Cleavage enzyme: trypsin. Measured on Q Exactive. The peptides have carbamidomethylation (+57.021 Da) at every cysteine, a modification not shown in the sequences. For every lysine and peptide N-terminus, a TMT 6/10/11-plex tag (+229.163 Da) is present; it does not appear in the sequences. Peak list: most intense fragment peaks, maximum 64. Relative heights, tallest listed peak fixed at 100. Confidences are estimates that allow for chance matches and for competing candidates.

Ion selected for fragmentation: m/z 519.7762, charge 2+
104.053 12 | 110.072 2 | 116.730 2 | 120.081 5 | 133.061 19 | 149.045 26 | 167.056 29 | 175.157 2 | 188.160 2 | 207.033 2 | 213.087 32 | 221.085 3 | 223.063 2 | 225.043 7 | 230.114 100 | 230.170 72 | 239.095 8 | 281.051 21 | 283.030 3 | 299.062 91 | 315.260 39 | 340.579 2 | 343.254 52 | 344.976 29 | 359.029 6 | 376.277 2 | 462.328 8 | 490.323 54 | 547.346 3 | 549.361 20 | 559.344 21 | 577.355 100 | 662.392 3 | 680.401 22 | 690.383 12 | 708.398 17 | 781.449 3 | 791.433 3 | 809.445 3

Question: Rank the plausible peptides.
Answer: {"IFSMTPN": "near certain"}

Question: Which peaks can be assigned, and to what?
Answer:
y1 133.061
y2 230.114
b1 343.254
b2 490.323
b3 577.355
b4 708.398
b5 809.445
y2-17 213.087
b3-18 559.344
b4-18 690.383
b5-18 791.433
a1 315.260
a2 462.328
a3 549.361
a4 680.401
a5 781.449
M immonium 104.053
F immonium 120.081
intact tag 230.170

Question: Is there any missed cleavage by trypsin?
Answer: None present.

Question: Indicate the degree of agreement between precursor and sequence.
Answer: The expected m/z is 519.7782, making the error -3.9 ppm.

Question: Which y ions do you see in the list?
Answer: y1 and y2.

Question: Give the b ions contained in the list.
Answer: b1, b2, b3, b4 and b5.